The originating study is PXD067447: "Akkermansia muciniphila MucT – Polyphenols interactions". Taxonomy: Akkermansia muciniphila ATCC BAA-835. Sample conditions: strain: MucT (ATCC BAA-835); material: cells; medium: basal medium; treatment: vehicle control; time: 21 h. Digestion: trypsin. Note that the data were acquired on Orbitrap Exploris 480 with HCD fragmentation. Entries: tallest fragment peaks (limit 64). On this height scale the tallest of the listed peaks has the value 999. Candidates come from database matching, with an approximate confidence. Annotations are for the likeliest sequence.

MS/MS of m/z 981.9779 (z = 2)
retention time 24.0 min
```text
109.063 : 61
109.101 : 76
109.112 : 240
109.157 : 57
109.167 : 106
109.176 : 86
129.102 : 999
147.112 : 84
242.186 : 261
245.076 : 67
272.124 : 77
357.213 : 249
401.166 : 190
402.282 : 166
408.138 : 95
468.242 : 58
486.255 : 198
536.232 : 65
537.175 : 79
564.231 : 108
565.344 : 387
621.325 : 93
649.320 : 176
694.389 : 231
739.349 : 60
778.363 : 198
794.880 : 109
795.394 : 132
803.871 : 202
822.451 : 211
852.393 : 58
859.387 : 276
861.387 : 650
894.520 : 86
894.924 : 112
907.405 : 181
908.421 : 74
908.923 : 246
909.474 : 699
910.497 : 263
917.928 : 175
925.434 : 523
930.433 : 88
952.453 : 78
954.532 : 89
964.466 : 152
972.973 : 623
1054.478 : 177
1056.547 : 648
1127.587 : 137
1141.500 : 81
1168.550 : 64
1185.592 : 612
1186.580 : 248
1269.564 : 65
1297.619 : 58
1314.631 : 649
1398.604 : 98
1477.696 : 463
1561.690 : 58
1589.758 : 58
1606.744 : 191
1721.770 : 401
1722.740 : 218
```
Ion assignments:
mz,ion
147.112,y1+ +K
402.282,y3+ +RV
565.344,y4+ +Y
694.389,y5+ +E
822.451,y6+ +Q
909.474,y7+ +S
1056.547,y8+ +F
1185.592,y9+ +E
1314.631,y10+ +E
1477.696,y11+ +Y
739.349,y11++
1606.744,y12+ +E
803.871,y12++
1721.770,y13+ +D
861.387,y13++
925.434,y14++ +K
242.186,b2+ +LK
357.213,b3+ +D
486.255,b4+ +E
649.320,b5+ +Y
778.363,b6+ +E
907.405,b7+ +E
1054.478,b8+ +F
1141.500,b9+ +S
1269.564,b10+ +Q
1398.604,b11+ +E
859.387,b13++ +YR
908.923,b14++ +V
129.102,y1-H2O+
1168.550,y9-NH3+
1297.619,y10-NH3+
468.242,b4-H2O+
621.325,a5+
972.973,p-H2O++
245.076,int(DE)
408.138,int(DEY)
536.232,int(KDEY)
ID: LKDEYEEFSQEYRVK
Probability correct: 99%
Mods: none; Calculated mass: 1961.9371 Da; Mass error: +2.1 ppm; Matched intensity: 77%; Backbone bonds with an ion: 14 of 14; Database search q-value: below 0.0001; From protein: Chaperone protein HtpG (htpG, B2UP42); Precursor neutral mass: 1961.941 Da